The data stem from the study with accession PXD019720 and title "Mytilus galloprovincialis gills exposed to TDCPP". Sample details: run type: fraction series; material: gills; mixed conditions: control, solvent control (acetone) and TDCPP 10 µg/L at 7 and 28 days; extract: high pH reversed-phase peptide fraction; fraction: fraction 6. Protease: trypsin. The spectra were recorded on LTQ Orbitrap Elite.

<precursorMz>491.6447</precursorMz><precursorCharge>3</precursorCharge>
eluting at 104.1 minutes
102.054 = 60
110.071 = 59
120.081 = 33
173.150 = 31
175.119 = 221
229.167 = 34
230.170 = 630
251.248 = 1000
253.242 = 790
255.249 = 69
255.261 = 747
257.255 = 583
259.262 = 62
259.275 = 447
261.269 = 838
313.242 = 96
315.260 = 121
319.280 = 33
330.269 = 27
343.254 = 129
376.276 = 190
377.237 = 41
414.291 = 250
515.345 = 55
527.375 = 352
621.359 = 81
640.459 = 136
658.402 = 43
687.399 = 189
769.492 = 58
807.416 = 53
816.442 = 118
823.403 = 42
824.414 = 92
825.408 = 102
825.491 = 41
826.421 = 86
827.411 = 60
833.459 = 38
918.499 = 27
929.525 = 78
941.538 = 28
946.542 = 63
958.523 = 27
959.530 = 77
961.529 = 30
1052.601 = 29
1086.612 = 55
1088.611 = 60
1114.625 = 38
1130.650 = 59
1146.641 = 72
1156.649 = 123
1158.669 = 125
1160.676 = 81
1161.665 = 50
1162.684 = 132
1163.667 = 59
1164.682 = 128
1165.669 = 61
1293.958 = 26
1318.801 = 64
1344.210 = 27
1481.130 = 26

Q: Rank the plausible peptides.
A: [TMT6plex]-IALLEGDRK[TMT6plex]
ID confidence: confident
Alternatives: none in contention

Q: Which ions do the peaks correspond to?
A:
230.170 → tag ion
527.375 → b3
414.291 → b2
376.276 → y1
687.399 → y4-NH3
640.459 → b4
343.254 → b1
315.260 → a1
816.442 → y5-NH3
929.525 → y6-NH3
102.054 → Imm-E
515.345 → y2-NH3
833.459 → y5